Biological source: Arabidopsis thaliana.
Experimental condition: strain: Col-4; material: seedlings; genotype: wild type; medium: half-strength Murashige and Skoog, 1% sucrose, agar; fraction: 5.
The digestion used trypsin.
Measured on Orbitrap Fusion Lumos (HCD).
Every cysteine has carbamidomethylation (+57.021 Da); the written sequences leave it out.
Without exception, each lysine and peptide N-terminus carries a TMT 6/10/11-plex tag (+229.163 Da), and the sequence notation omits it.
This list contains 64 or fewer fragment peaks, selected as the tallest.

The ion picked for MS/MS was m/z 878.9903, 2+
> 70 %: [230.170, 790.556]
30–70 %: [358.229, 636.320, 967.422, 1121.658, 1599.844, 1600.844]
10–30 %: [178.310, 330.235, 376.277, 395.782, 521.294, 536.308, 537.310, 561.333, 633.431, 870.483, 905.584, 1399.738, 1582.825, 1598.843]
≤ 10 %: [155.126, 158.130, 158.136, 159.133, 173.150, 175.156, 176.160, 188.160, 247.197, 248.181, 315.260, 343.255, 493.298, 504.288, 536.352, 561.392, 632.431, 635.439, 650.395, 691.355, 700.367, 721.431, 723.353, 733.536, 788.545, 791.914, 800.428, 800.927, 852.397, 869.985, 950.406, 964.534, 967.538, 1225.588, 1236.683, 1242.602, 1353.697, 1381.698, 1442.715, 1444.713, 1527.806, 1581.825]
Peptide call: QYDSEDGKK [0.99]
Cleavages seen: 8 of 8
Precursor neutral mass: 1755.966 Da
Order taken from the database: none
Matched peaks:
- y1, 376.277
- y2, 733.536
- y3, 790.556
- y4, 905.584
- y6, 1121.658
- y6++, 561.333
- y7, 1236.683
- y8, 1399.738
- b1, 358.229
- b2, 521.294
- b3, 636.320
- b4, 723.353
- b5, 852.397
- b6, 967.422
- b8, 1381.698
- b8++, 691.355
- a1, 330.235
- a2, 493.298
- precursor-H2O++, 869.985
- precursor-NH3++, 870.483
- whole tag, 230.170